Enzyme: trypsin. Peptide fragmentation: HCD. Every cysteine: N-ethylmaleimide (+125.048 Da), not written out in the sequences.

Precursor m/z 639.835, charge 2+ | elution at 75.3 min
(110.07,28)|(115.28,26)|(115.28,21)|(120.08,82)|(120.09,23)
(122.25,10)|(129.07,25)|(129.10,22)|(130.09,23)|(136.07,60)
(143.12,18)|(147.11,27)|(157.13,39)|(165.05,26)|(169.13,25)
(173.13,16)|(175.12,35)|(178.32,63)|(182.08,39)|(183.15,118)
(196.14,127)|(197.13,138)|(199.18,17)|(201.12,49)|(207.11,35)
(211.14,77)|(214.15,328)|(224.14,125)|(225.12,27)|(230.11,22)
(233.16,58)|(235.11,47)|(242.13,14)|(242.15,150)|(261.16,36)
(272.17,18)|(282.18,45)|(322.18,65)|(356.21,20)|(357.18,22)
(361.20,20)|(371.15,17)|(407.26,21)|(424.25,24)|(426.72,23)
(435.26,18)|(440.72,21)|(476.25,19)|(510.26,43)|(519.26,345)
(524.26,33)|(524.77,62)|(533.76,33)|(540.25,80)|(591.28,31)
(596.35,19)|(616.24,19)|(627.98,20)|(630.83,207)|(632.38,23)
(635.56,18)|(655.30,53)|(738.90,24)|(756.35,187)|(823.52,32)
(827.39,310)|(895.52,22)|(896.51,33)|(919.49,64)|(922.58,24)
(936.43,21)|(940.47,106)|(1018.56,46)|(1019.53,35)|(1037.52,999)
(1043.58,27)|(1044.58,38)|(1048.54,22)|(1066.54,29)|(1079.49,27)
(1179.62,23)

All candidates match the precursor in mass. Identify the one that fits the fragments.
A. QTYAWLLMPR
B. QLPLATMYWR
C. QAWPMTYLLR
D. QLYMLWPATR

It is B, QLPLATMYWR.

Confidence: almost certain, 99%
Marked peaks: {"y1": 175.12, "y2": 361.20, "y3": 524.26, "y4": 655.30, "y5": 756.35, "y6": 827.39, "y7": 940.47, "y8": 1037.52, "y8^2": 519.26, "b2": 242.15, "y8-H2O^2": 510.26, "b2-H2O": 224.14, "b2-NH3": 225.12, "b3-NH3": 322.18, "b4-NH3": 435.26, "a2": 214.15, "prec-H2O^2": 630.83, "internal LP-CO": 183.15, "internal LP": 211.14, "internal PLA": 282.18, "imm Y": 136.07}